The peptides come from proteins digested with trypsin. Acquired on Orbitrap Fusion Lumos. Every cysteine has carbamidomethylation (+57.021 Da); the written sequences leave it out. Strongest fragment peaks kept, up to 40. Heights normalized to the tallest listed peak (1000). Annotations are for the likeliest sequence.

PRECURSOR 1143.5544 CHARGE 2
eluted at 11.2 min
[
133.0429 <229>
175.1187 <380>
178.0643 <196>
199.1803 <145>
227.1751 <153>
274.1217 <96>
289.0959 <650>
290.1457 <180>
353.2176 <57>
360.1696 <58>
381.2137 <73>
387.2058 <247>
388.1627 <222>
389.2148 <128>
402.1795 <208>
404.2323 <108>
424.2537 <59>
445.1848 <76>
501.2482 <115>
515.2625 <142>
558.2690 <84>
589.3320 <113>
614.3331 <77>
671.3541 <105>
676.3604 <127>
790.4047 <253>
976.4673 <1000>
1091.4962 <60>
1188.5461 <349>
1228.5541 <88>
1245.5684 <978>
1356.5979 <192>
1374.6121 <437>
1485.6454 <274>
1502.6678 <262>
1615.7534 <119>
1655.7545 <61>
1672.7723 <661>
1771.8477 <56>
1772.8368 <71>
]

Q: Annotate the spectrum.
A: y1 +R (175.1187), y2 +D (290.1457), y3 +V (389.2148), y5 +SL (589.3320), y6 +S (676.3604), y7 +N (790.4047), y9 +GE (976.4673), y10 +D (1091.4962), y11 +P (1188.5461), y12 +G (1245.5684), y13 +E (1374.6121), y14 +Q (1502.6678), y15 +L (1615.7534), y16 +G (1672.7723), y17 +V (1771.8477), b2 +IL (227.1751), b3 +C (387.2058), b4 +Q (515.2625), b5 +V (614.3331), b6 +G (671.3541), y12-NH3 (1228.5541), y13-H2O (1356.5979), y14-NH3 (1485.6454), y16-NH3 (1655.7545), a2 (199.1803), int. LC (274.1217), int. CQ (289.0959), int. CQV (388.1627), int. LCQ (402.1795), int. CQVG (445.1848), int. LCQV (501.2482), C(cam) immonium (133.0429), y17 isotope (1772.8368)

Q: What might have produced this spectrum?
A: ILCQVGLQEGPDGENSSLVDR (very high, 99%)

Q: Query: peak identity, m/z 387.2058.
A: That peak, m/z 387.2058, is b3: the first 3 residues (ILC), charge 1+.

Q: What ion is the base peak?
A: m/z 976.4673 is assigned as y9, that is, the last 9 residues (GENSSLVDR), charge 1+.

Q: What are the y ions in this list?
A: y1, y2, y3, y5, y6, y7, y9, y10, y11, y12, y13, y14, y15, y16 and y17.